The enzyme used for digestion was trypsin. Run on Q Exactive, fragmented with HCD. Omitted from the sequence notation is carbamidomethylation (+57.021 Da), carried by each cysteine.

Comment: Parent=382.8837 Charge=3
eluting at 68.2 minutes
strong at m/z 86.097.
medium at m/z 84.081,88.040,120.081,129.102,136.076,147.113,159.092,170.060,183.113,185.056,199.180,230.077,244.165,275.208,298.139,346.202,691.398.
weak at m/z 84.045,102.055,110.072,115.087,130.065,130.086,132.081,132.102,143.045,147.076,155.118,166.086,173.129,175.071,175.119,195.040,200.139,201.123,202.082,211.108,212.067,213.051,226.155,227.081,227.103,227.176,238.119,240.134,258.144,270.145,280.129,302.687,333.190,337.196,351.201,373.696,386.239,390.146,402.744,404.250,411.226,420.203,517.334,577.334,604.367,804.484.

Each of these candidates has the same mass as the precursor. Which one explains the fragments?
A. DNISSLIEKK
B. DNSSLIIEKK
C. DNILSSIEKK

C, that is, DNILSSIEKK.

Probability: 0.99
Ion assignments: 84.045 immonium E-H2O; 84.081 immonium K-NH3; 86.097 immonium L/I; 88.040 a1+; 102.055 immonium E; 129.102 y1-H2O+; 130.086 y1-NH3+; 147.076 internal SS-CO; 147.113 y1+; 173.129 internal LS-CO; 175.071 internal SS; 183.113 internal LS-H2O; 199.180 internal IL-CO; 201.123 internal LS; 202.082 a2+; 212.067 b2-H2O+; 213.051 b2-NH3+; 227.176 internal IL; 230.077 b2+; 240.134 internal EK-H2O; 258.144 internal EK; 275.208 y2+; 302.687 y5++; 337.196 y6-H2O++; 346.202 y6++; 386.239 y3-H2O+; 402.744 y7++; 404.250 y3+; 517.334 y4+; 604.367 y5+; 691.398 y6+; 804.484 y7+